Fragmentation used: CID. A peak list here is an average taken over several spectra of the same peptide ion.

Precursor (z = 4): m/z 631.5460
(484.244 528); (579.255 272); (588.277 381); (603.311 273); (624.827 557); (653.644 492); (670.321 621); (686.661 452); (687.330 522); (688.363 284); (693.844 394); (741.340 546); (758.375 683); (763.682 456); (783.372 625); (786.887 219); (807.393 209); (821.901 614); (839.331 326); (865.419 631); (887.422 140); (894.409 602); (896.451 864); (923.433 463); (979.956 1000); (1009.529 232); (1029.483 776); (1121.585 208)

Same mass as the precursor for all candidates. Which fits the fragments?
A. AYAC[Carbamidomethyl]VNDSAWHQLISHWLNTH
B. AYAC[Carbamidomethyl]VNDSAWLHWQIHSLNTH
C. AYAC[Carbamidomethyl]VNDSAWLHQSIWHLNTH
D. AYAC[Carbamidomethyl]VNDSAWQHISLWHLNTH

Choice A (AYAC[Carbamidomethyl]VNDSAWHQLISHWLNTH).

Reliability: high
Fragment annotation: y4 (484.244), y5 (670.321), y7 (894.409), y10^2 (624.827), y13^2 (821.901), y14^2 (865.419), y16^2 (979.956), y16^3 (653.644), y17^2 (1029.483), y17^3 (686.661), y19^3 (763.682)